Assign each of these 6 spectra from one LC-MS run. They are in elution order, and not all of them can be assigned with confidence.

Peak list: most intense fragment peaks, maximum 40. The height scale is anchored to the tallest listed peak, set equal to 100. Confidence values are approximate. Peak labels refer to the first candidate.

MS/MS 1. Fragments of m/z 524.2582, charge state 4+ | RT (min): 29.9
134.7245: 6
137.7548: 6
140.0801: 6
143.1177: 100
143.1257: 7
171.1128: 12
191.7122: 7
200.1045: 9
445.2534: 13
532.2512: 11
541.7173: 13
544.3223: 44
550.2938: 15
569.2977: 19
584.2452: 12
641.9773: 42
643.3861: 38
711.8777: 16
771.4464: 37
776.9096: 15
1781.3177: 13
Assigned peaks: {"143.1177": "internal VA-CO", "544.3223": "y5", "643.3861": "y6", "771.4464": "y7", "569.2977": "y16(3+)", "711.8777": "y13(2+)", "550.2938": "y15(3+)", "445.2534": "y4", "171.1128": "internal VA", "200.1045": "internal AQ"}
Best hit: LDC(+57.02)GPESNKNHAQVVAQAR
Est. probability: 0.90
Bonds covered: 7 of 18 | Neutral mass: 2093.004 Da | Stretches of unproven order: L1-C3, P5-E6, S7-A12, A16-R19

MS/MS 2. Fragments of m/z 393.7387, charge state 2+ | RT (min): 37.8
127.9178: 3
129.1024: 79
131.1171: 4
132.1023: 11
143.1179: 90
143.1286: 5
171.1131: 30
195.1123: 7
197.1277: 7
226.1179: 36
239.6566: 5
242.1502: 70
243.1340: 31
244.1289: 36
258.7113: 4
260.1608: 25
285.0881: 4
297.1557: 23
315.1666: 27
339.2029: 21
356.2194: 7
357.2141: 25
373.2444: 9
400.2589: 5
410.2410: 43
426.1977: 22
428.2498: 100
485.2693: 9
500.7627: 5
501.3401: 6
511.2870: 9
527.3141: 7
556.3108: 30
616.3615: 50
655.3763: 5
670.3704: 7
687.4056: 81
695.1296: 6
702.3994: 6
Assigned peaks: {"428.2498": "internal ADKI", "143.1179": "a2", "687.4056": "y6", "242.1502": "y2-H2O", "616.3615": "y5", "243.1340": "y2-NH3", "171.1131": "b2", "315.1666": "internal ADK", "357.2141": "internal DKI", "260.1608": "y2", "132.1023": "y1", "485.2693": "internal DKIQ", "373.2444": "y3", "527.3141": "b5", "670.3704": "y6-NH3", "356.2194": "y3-NH3", "501.3401": "y4", "655.3763": "b6"}
Best hit: VADKIQL
Est. probability: 0.99
Bonds covered: 6 of 6 | Neutral mass: 785.463 Da | Stretches of unproven order: none

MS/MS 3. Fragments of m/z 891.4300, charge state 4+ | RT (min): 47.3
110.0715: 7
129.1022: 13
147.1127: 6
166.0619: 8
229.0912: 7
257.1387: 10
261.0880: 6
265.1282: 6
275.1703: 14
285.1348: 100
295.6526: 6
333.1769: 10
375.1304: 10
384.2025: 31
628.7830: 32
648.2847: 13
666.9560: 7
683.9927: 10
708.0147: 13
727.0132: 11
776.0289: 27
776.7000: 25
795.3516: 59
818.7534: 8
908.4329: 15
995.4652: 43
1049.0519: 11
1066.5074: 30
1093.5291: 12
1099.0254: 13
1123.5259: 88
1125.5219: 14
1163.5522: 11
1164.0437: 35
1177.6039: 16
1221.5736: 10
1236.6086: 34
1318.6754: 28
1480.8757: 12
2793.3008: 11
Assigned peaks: {"1123.5259": "y11", "795.3516": "y7", "995.4652": "y9", "1236.6086": "y12", "1066.5074": "y10", "908.4329": "y8", "275.1703": "y3", "648.2847": "y6", "129.1022": "y1-H2O", "375.1304": "b3", "229.0912": "internal NN", "147.1127": "y1", "261.0880": "internal EM"}
Best hit: NEMIIGGGMAYTFLKVLNNMEIGASLFDEEGAK
Est. probability: 0.90
Bonds covered: 10 of 32 | Neutral mass: 3561.691 Da | Stretches of unproven order: N1-M3, I4-E21, D28-E30, G31-A32

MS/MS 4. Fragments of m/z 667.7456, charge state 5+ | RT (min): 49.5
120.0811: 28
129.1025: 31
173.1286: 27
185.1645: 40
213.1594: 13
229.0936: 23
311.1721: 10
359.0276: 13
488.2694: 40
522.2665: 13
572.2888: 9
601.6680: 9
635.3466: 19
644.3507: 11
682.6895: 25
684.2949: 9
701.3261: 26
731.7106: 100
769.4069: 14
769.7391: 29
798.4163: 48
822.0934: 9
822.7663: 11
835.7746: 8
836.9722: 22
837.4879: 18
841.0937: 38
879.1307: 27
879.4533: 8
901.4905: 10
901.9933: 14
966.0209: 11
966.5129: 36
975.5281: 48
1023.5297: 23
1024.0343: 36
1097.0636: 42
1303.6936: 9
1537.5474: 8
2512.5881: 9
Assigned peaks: {"731.7106": "y20(3+)", "798.4163": "y22(3+)", "1097.0636": "y20(2+)", "185.1645": "a2", "841.0937": "y24(3+)", "1024.0343": "y19(2+) M+1", "769.7391": "y21(3+) M+1", "120.0811": "imm(F)", "701.3261": "b6", "682.6895": "y19(3+)", "229.0936": "internal NN", "1023.5297": "y19(2+)", "836.9722": "y16(2+)", "769.4069": "y21(3+)", "901.9933": "y17(2+) M+1", "213.1594": "b2", "966.0209": "y18(2+)", "644.3507": "y18(3+)", "901.4905": "y17(2+)", "822.0934": "y23(3+)", "572.2888": "b5", "1303.6936": "y12", "684.2949": "b6-NH3"}
Best hit: VLNNMEIGASLFDEEGAKIVKDIMAKAQKN(+0.98)G
Est. probability: 0.80
Other possibilities: VLNNMEIGASLFDEEGAKIVKDIMAKAQ(+0.98)KNG, probability 0.10
Neutral mass: 3333.692 Da

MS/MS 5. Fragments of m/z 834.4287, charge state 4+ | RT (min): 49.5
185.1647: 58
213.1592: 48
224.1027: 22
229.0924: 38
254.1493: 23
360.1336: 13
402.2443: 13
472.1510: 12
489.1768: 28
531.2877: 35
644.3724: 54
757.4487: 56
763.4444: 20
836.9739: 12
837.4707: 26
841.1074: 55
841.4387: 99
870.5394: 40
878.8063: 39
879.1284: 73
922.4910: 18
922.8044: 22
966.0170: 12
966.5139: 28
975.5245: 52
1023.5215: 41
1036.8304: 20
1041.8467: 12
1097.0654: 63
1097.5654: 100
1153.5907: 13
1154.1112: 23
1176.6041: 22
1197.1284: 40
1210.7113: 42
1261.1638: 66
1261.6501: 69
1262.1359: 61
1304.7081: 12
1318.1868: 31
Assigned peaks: {"1097.5654": "y20(2+) M+1", "841.4387": "y24(3+) M+1", "1261.1638": "y24(2+)", "1097.0654": "y20(2+)", "185.1647": "a2", "841.1074": "y24(3+)", "213.1592": "b2", "1023.5215": "y19(2+)", "1197.1284": "y22(2+)", "878.8063": "y25(3+)", "489.1768": "internal NNME", "1153.5907": "y21(2+)", "360.1336": "internal NNM", "836.9739": "y16(2+)", "966.0170": "y18(2+)"}
Best hit: VLNNMEIGASLFDEEGAKIVKDIMAKAQKN(+0.98)G
Est. probability: 0.80
Other possibilities: VLNNMEIGASLFDEEGAKIVKDIMAKAQ(+0.98)KNG, probability 0.10
Neutral mass: 3333.686 Da

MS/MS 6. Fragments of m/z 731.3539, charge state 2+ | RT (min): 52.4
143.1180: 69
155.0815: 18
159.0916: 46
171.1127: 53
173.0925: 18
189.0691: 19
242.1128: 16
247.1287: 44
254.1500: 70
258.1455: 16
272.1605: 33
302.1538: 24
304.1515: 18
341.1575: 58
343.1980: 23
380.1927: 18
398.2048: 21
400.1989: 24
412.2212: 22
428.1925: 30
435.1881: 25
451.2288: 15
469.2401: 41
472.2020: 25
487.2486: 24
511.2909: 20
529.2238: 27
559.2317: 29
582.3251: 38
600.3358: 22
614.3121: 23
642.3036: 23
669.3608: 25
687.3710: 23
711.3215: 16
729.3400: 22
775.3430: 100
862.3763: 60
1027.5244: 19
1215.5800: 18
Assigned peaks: {"775.3430": "y7", "254.1500": "b3-H2O", "143.1180": "internal VA-CO", "862.3763": "y8", "171.1127": "internal VA", "159.0916": "imm(W)", "247.1287": "y2", "469.2401": "b6-H2O", "582.3251": "b7-H2O", "272.1605": "b3", "428.1925": "internal SPGW", "529.2238": "internal PGWMG", "669.3608": "b8-H2O", "435.1881": "y4", "472.2020": "internal PGWM", "302.1538": "internal MGL", "487.2486": "b6", "642.3036": "internal PGWMGL", "687.3710": "b8", "343.1980": "b4", "412.2212": "b5-H2O", "600.3358": "b7", "1027.5244": "b11", "189.0691": "internal MG", "1215.5800": "b13", "173.0925": "b2", "304.1515": "y3", "155.0815": "b2-H2O", "258.1455": "internal VAS", "242.1128": "internal SPG"}
Best hit: ATVASGISPGWMGLD
Est. probability: 0.99
Bonds covered: 9 of 14 | Neutral mass: 1460.693 Da | Stretches of unproven order: A1-T2, S5-G6, P9-W11, L14-D15

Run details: The sample under study is from Homo sapiens. Fragmentation technique: HCD.